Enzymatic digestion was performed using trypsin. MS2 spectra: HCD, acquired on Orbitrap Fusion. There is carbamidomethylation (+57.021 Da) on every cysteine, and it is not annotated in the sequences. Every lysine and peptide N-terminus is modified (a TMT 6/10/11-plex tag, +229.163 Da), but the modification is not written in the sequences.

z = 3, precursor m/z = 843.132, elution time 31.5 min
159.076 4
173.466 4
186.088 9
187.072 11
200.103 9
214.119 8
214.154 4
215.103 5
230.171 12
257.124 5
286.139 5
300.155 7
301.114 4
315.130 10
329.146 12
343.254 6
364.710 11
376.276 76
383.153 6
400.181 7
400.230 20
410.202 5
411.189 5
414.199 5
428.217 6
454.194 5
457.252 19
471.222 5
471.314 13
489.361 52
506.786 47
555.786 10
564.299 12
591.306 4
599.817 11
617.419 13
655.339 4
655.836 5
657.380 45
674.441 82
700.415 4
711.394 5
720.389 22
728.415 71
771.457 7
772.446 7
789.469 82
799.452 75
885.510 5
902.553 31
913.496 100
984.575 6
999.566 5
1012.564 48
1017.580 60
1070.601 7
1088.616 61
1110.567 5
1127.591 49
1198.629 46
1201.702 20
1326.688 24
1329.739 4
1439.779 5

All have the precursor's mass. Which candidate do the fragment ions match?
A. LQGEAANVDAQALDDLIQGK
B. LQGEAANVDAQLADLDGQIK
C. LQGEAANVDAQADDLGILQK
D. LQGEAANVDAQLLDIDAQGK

Which one? B, LQGEAANVDAQLADLDGQIK.

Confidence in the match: 0.99
Ion assignments: b7 at 913.496, y4 at 674.441, y5 at 789.469, y1 at 376.276, b6 at 799.452, b5 at 728.415, y8 at 1088.616, y7 at 1017.580, y2 at 489.361, b9 at 1127.591, b8 at 1012.564, b10 at 1198.629, b4 at 657.380, y6 at 902.553, b11 at 1326.688, y9 at 1201.702, b2 at 471.314, y3 at 617.419, cleaved tag at 230.171, internal-NVD at 329.146, internal-GE at 187.072, internal-QGE at 315.130, internal-AQ at 200.103, internal-QG at 186.088, internal-NV at 214.119, y5-H2O at 771.457, y5-NH3 at 772.446, internal-LAD at 300.155, internal-ANVD at 400.181, y8-H2O at 1070.601, internal-DAQL at 428.217, a8 at 984.575, b1 at 343.254, internal-VD at 215.103, b9-NH3 at 1110.567, y7-H2O at 999.566, internal-VDAQ at 414.199, b5-NH3 at 711.394, internal-AAN at 257.124, internal-VDA at 286.139, b12 at 1439.779, internal-DGQ at 301.114, internal-GE-CO at 159.076